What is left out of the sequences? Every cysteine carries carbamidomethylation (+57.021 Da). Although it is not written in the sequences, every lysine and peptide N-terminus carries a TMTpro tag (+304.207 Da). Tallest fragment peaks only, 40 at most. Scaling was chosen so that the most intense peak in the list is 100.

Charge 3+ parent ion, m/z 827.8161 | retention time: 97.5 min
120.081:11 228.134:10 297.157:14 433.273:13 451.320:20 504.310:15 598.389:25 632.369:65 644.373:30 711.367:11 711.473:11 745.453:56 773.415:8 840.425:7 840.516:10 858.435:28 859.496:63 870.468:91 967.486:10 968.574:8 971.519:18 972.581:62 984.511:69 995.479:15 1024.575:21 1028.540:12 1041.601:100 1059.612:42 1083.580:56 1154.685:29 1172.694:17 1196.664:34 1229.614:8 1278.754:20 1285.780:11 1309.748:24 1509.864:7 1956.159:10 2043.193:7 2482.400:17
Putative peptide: QAQLNLSILLVNPEGPTLTR (confidence 99%)
Mods: only the fixed ones; Elemental formula: C104[13C]7H190N28[15N]2O33; Calculated mass: 2480.4287 Da; Error: -0.9 ppm; Cleavages seen: 14 of 19; Protein's organism: Rattus norvegicus
Peak labels:
120.081 11 ?
228.134 10 int. LN
297.157 14 ?
433.273 13 b1
451.320 20 ?
504.310 15 b2
598.389 25 ?
632.369 65 b3
644.373 30 y6
711.367 11 ?
711.473 11 ?
745.453 56 b4
773.415 8 y7
840.425 7 ?
840.516 10 ?
858.435 28 ?
859.496 63 b5
870.468 91 y8
967.486 10 y9-NH3
968.574 8 ?
971.519 18 ?
972.581 62 b6
984.511 69 y9
995.479 15 ?
1024.575 21 ?
1028.540 12 ?
1041.601 100 b7-H2O
1059.612 42 b7
1083.580 56 y10
1154.685 29 b8-H2O
1172.694 17 b8
1196.664 34 y11
1229.614 8 ?
1278.754 20 ?
1285.780 11 b9
1309.748 24 y12
1509.864 7 y14
1956.159 10 ?
2043.193 7 ?
2482.400 17 ?

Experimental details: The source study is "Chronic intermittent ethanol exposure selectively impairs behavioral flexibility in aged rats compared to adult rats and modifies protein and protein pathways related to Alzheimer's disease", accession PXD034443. The sample derives from Rattus norvegicus. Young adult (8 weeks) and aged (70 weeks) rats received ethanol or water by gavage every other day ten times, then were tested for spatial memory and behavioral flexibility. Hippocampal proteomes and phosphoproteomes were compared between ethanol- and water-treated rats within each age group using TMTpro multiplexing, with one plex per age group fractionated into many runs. The digest was prepared with trypsin. The instrument used was Q Exactive HF.